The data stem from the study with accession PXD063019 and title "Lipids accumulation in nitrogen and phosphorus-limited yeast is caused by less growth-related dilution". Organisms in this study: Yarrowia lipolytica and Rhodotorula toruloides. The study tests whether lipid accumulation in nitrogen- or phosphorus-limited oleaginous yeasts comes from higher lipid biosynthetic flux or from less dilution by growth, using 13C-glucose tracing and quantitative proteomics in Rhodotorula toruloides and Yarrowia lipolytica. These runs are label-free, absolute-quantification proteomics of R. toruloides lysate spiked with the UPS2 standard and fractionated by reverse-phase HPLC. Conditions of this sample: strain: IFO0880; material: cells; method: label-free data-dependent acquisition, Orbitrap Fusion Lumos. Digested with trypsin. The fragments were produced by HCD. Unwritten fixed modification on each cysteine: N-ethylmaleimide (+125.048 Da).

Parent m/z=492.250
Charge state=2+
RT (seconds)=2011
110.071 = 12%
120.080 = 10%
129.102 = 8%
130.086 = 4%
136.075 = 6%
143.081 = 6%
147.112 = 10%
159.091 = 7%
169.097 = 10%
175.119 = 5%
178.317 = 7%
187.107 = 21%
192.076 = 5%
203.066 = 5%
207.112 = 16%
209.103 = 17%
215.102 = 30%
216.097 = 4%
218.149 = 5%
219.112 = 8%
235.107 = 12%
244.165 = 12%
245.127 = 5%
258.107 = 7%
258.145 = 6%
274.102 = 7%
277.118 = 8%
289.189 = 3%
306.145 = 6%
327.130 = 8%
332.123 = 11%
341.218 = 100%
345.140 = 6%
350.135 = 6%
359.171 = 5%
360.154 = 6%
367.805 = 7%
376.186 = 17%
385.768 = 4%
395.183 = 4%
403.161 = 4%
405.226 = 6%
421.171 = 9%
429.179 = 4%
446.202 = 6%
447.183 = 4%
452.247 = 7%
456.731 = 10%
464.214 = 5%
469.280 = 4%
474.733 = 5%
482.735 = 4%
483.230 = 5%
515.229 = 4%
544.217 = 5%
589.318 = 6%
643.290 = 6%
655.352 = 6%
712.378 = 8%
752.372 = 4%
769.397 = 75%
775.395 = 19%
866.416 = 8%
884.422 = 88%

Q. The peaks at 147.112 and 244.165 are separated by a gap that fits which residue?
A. They sit 97.053 apart, and that matches proline (P) (residue mass 97.053).

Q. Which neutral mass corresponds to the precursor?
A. Computed: 982.485 Da. Method: (m/z − 1.00728) × 2.

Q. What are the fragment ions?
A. [(147.11, "y1 +K"), (244.17, "y2 +P"), (341.22, "y3 +P"), (469.28, "y4 +Q"), (655.35, "y5 +W"), (712.38, "y6 +G"), (769.40, "y7 +G"), (884.42, "y8 +N(deam)"), (215.10, "b2 +VN(deam)"), (515.23, "b5 +GGW"), (643.29, "b6 +Q"), (129.10, "y1-18"), (130.09, "y1-17"), (452.25, "y4-17"), (752.37, "y7-17"), (187.11, "a2"), (159.09, "immonium W")]

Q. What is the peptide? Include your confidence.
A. VN(deam)GGWQPPK
Certainty: very high, 99%

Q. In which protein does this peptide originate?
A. Large ribosomal subunit protein mL59 domain-containing protein (FGENESH: predicted gene_1.215, A0A0K3C462, Rhodotorula toruloides), residues 53 to 61.

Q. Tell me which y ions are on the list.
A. y1, y2, y3, y4, y5, y6, y7 and y8.